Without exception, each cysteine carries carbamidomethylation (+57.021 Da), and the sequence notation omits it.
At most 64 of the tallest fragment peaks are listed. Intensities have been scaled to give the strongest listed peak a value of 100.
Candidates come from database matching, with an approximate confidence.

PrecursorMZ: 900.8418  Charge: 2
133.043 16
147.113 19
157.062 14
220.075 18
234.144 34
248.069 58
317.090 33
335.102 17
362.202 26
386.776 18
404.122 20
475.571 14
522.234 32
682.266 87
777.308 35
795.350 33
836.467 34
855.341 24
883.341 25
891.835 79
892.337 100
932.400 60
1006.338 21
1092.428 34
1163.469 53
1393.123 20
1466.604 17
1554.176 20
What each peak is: 892.337 prec-NH3++, 682.266 y_5, 891.835 prec-H2O++, 932.400 y_7, 248.069 b_2, 1163.469 y_9, 777.308 y_13++, 234.144 y_2, 1092.428 y_8, 317.090 b_3-H2O, 795.350 y_6, 522.234 y_4, 362.202 y_3, 1006.338 b_9, 404.122 b_4-H2O, 147.113 y_1, 220.075 a_2, 1466.604 y_12, 335.102 b_3, 133.043 a_1
Rank 1: CSSSSEACHLCCQSK
P(correct): 99%
Other possibilities: nothing close
Chemical formula: C66H109N23O28S4
Calculated monoisotopic mass: 1799.6695 Da
Share of listed intensity explained: 82%
Bonds covered: 11 of 14
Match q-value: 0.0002
From protein: ADAM10 endopeptidase (TRIADDRAFT_52298, B3RMA9)
Precursor neutral mass: 1799.669 Da

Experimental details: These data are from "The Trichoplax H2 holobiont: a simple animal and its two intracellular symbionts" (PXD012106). Sample species: Trichoplax sp. H2. Experimental condition: material: whole animals. The peptides result from digestion with trypsin. Recorded with HCD fragmentation (instrument: Q Exactive).